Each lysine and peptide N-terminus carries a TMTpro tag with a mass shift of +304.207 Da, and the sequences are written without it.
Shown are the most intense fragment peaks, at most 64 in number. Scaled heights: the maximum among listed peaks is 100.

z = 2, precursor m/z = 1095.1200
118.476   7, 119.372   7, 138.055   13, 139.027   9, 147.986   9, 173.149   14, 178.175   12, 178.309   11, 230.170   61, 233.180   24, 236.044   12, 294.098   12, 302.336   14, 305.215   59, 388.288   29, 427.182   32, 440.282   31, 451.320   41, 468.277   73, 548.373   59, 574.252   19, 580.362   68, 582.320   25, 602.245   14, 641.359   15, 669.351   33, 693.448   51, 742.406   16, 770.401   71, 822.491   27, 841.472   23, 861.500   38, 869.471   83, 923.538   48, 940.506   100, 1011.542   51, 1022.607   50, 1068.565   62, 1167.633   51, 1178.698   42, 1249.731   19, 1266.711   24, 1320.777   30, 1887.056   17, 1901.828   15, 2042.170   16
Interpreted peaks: y2 +KE at 580.36; y3 +I at 693.45; y4 +E at 822.49; y5 +T at 923.54; y6 +V at 1022.61; y8 +GV at 1178.70; y9 +A at 1249.73; y10 +A at 1320.78; b1 +Y at 468.28; b3 +GG at 582.32; b4 +S at 669.35; b5 +T at 770.40; b6 +V at 869.47; b7 +A at 940.51; b8 +A at 1011.54; b9 +G at 1068.57; b10 +V at 1167.63; b11 +V at 1266.71; b15 at 2042.17; a1 at 440.28; a4 at 641.36; a5 at 742.41; a6 at 841.47; cleaved tag at 305.22
Suggested sequence: YGGSTVAAGVVTEIKE - very strong, 99%
Modifications: only the fixed ones | Molecular formula: C85[13C]14H163N19[15N]4O31 | Mass error: +0.8 ppm | Matched intensity: 69% | Backbone bonds with an ion: 14 of 15 | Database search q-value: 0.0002 | Protein match: HBS1-like protein (Hbs1l, Q69ZS7) | Organism: Mus musculus | Order taken from the database: none

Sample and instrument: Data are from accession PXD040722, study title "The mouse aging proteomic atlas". The sample was prepared from Mus musculus. Sample details: strain: C57BL/6J; genotype: wild type; mixed in run: ages 6, 15, 24 and 30 months. Digestion: trypsin. MS instrument: Orbitrap Fusion Lumos.